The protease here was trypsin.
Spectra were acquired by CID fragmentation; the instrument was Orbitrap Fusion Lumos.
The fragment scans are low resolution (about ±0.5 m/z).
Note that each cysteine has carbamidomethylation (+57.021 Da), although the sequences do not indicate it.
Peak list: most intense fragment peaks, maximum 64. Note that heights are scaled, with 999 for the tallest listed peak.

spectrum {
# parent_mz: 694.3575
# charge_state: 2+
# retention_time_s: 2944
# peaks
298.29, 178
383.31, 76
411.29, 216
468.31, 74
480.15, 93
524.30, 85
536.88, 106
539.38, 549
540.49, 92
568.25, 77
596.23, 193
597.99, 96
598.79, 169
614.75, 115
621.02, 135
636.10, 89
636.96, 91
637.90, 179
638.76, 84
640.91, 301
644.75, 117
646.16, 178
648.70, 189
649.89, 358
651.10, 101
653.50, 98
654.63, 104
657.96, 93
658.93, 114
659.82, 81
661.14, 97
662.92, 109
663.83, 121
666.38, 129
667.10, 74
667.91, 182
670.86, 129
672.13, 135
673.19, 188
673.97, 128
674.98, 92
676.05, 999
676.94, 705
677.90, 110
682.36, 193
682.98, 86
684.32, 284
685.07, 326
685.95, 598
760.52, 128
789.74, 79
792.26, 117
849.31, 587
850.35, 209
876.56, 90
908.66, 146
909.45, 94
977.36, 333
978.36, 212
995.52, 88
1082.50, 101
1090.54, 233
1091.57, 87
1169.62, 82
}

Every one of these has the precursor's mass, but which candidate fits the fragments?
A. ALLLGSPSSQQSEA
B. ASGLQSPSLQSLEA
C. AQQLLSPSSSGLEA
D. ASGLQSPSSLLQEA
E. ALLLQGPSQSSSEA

Candidate E: ALLLQGPSQSSSEA.

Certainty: very strong
Peaks accounted for: 298.29: b3+, 383.31: a4+, 411.29: b4+, 480.15: y5+, 539.38: b5+, 540.49: b5+ iso1, 568.25: a6+, 596.23: b6+, 685.07: prec-H2O++, 792.26: y8+, 849.31: y9+, 850.35: y9+ iso1, 908.66: b9+, 977.36: y10+, 978.36: y10+ iso1, 995.52: b10+, 1082.50: b11+, 1090.54: y11+, 1091.57: y11+ iso1, 1169.62: b12+